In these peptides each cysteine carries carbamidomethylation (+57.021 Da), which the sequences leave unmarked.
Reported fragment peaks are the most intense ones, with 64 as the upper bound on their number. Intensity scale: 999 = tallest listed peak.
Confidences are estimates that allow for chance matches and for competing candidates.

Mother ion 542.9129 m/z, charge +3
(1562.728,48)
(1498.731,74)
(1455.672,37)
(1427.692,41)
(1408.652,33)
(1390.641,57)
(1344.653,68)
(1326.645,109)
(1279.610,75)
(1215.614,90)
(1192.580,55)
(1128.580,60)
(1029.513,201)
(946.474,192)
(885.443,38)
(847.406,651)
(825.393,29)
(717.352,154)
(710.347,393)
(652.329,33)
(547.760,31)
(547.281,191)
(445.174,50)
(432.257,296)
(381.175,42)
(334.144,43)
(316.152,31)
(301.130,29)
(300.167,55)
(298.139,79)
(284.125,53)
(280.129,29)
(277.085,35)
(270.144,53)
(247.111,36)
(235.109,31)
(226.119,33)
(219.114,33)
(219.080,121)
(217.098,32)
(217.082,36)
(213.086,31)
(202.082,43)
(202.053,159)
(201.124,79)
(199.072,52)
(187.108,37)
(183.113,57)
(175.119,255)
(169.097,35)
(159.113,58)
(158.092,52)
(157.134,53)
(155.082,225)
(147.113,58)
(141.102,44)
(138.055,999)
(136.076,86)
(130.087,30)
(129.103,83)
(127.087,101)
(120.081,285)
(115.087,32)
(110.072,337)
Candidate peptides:
  AM(+15.99)ESVM(+15.99)VHYDGTVR: near certain, 99%
Modified residues: oxidation on M2 and oxidation on M6; Formula: C67H107N19O24S2; Mass error: -0.6 ppm; Explained intensity: 59%; Cleavages seen: 9 of 13; Measured neutral mass: 1625.717 Da
Fragment assignments:
y7 847.406
y6 710.347
immonium H 110.072
y4 432.257
y1 175.119
b2-CH4SO 155.082
y9-CH4SO 1029.513
y8 946.474
y5 547.281
b2 219.080
y11-CH4SO 1215.614
immonium Y 136.076
internal TV 201.124
internal ESV-H2O 298.139
y11 1279.610
y12-CH4SO 1344.653
y10-CH4SO 1128.580
internal SV-CO 159.113
y12-H2O 1390.641
internal TV-H2O 183.113
y10 1192.580
b3-CH4SO 284.125
y1-NH3 158.092
internal ES-H2O 199.072
internal SVM(+15.99) 334.144
internal SV 187.108
internal ES 217.082
internal VM(+15.99) 247.111
internal M(+15.99)E 277.085
internal SV-H2O 169.097
internal VM(+15.99)-CO 219.114
y12 1408.652
internal ESV 316.152
internal HY 301.130

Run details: Species in the dataset: Spodoptera frugiperda and Trichoplusia ni. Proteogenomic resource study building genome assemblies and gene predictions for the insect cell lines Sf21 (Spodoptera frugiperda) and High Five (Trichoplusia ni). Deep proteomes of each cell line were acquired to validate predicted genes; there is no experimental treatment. Sample details: strain: Sf21; material: cells; extract: tryptic peptides, high pH reversed-phase prefractionated; method: MaxQuant Andromeda peak list, HCD FTMS. For digestion, trypsin was used. Charge deconvolution was applied to those fragments whose charge was readable.